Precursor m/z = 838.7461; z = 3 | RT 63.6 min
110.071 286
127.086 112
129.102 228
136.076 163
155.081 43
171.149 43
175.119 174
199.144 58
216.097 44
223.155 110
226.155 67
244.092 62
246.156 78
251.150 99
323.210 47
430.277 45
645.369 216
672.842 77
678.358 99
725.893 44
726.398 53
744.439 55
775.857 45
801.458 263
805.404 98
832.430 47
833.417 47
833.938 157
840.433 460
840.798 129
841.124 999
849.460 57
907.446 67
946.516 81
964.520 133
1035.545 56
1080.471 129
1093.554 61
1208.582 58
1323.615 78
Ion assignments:
| m/z | ion |
|---|---|
| 175.119 | y1 +R |
| 246.156 | y2 +A |
| 430.277 | y4 +AL |
| 645.369 | y6 +SQ |
| 744.439 | y7 +V |
| 801.458 | y8 +G |
| 964.520 | y9 +Y |
| 1093.554 | y10 +E |
| 1208.582 | y11 +D |
| 1323.615 | y12 +D |
| 251.150 | b2 +HI |
| 678.358 | b6 |
| 849.460 | b7 +K[Carbamyl] |
| 775.857 | b13²⁺ |
| 946.516 | y9-H2O |
| 832.430 | b7-NH3 |
| 223.155 | a2 |
| 216.097 | internal SQ |
| 244.092 | internal EN |
| 110.071 | imm(H) |
| 136.076 | imm(Y) |
Peptide: HIIENAK[Carbamyl]QDVDDEYGVSQALAR
Conf.: 0.90
Elemental formula: C106H168N32O39
Calculated mass: 2513.2146 Da
Mass error: +0.7 ppm
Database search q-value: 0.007
Residues whose order the peaks leave open: H1-I2, I3-A6, Q8-V10, S17-Q18, A19-L20

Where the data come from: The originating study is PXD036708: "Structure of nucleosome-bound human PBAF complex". Sample: Homo sapiens. Sample conditions: strain: Expi293F; material: purified recombinant PBAF complex bound to acetylated nucleosome; treatment: DSS cross-linking with ADP-BeF3. Protein digestion was performed with trypsin. Fragmentation by HCD; spectra measured on Q Exactive.